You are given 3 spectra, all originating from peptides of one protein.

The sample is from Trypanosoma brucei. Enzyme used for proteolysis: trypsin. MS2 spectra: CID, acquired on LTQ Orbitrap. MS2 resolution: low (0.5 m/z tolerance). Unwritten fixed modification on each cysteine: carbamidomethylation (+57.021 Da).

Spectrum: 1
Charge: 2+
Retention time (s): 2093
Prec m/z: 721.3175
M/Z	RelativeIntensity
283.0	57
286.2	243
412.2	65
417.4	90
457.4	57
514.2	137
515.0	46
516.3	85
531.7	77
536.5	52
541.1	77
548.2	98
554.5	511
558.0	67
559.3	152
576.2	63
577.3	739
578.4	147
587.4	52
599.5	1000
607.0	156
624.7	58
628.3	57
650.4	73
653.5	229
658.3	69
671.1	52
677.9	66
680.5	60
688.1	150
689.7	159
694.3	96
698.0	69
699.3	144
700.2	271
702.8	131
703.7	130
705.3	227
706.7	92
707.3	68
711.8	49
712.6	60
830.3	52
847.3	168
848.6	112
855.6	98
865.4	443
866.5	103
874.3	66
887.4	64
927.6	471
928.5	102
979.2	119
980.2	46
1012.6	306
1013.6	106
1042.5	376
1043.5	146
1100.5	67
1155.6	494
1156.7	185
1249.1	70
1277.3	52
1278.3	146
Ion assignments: 705.3 [y5], 865.4 [y6], 1012.6 [y7], 628.3 [y9^2], 412.2 [b4-18], 847.3 [b7-18], 559.3 [b5-18 or y4-18], 577.3 [y4 or b5], 712.6 [precursor-18^2], 866.5 [y6 M+1], 1013.6 [y7 M+1]
Leading candidate: EGNEFCQPWFK (high)

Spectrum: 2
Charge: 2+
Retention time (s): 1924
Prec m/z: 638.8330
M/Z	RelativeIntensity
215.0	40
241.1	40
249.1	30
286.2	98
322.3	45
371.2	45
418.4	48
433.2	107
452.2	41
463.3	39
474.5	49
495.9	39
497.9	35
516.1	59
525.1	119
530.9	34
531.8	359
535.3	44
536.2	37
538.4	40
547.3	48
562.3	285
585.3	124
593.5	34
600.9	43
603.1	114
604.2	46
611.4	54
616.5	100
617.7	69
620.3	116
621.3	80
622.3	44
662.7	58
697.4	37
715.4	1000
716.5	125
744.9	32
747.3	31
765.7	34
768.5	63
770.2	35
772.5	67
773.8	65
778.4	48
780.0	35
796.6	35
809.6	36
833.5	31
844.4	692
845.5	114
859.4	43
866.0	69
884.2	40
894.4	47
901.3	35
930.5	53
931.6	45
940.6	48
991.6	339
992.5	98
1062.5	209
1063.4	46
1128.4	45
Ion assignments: 418.4 [y4], 715.4 [y7], 844.4 [y8], 991.6 [y9], 1062.5 [y10], 531.8 [y10^2], 215.0 [b2], 286.2 [b3], 433.2 [b4], 562.3 [b5], 772.5 [b7], 859.4 [b8], 930.5 [b9], 697.4 [y7-18], 716.5 [y7 M+1], 845.5 [y8 M+1], 992.5 [y9 M+1], 1063.4 [y10 M+1]
Leading candidate: DVAFEPLSAATR (high)

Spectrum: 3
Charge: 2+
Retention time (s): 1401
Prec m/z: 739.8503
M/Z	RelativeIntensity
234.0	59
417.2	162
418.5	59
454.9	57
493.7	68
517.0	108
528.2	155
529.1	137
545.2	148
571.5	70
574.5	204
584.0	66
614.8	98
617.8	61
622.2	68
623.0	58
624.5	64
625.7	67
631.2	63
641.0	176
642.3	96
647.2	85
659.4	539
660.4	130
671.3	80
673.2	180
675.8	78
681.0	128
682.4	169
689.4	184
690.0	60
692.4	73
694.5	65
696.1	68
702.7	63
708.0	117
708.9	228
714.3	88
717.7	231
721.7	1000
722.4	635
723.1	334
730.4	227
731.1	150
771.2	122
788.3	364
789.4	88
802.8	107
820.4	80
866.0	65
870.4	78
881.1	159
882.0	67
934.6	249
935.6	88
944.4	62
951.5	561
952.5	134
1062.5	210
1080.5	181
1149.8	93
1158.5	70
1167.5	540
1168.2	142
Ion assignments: 417.2 [y3], 545.2 [y4], 659.4 [y5], 788.3 [y6], 951.5 [y7], 1080.5 [y8], 1167.5 [y9], 641.0 [y10^2], 689.4 [y11^2], 528.2 [b5], 820.4 [b7], 934.6 [b8], 1062.5 [b9], 642.3 [y5-17], 1158.5 [b10-18], 731.1 [precursor-18^2], 660.4 [y5 M+1], 789.4 [y6 M+1], 935.6 [b8 M+1], 952.5 [y7 M+1]
Leading candidate: TPLSEYENQNQR (high)

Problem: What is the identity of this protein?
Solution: Protein transport protein Sec13, putative (Tb10.61.2630, Q388I4).

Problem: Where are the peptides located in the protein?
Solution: DVAFEPLSAATR (253-264), EGNEFCQPWFK (350-360), TPLSEYENQNQR (361-372).

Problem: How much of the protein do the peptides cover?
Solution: Of the 374 residues in the protein, the peptides cover 35, or 9%.